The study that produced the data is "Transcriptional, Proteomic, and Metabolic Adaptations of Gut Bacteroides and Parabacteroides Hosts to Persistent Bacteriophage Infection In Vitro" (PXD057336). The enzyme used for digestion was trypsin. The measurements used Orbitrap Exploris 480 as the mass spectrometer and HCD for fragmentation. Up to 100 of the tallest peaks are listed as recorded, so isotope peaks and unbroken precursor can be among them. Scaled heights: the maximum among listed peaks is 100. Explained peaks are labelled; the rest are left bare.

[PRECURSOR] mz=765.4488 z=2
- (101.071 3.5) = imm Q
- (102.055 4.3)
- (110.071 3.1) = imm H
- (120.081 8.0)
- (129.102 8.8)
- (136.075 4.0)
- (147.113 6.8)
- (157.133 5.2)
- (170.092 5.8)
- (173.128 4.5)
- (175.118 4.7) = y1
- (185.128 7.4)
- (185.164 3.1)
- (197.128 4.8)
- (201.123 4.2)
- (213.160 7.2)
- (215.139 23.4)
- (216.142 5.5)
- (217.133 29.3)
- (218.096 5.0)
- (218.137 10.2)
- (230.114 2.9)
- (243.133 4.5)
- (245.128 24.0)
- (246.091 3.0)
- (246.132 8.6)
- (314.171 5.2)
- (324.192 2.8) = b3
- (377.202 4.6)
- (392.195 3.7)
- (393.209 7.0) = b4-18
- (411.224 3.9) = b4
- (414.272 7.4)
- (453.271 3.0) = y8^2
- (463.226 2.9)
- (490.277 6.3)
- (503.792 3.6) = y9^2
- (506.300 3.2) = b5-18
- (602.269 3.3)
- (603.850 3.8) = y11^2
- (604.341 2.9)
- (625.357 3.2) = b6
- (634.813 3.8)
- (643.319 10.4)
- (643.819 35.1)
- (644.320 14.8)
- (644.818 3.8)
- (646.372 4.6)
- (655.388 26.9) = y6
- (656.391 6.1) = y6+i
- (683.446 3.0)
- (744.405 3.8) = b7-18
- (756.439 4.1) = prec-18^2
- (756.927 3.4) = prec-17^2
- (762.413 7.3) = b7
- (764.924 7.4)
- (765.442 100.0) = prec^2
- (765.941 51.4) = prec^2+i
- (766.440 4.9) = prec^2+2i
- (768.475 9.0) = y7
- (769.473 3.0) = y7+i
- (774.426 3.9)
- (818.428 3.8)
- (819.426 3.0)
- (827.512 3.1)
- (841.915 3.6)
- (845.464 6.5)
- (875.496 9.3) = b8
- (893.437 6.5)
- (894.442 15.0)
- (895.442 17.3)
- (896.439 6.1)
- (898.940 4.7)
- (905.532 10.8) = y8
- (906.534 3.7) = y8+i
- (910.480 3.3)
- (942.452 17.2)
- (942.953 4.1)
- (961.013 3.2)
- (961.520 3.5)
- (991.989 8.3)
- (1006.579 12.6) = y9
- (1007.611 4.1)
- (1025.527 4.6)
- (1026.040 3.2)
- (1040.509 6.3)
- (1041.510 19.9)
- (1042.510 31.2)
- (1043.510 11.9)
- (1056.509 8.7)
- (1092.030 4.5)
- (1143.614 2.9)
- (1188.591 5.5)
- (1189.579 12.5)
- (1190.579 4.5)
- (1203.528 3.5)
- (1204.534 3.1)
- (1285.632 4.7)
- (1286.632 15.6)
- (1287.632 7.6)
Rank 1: (pyro)-QVISITHLPQIAAR
Confidence: 0.90
Formula: C69H116N20O19; Intensity explained: 34%; Backbone bonds with an ion: 7 of 13; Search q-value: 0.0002; Precursor neutral mass: 1528.883 Da; Stretches of unproven order: Q1-I3, P9-A13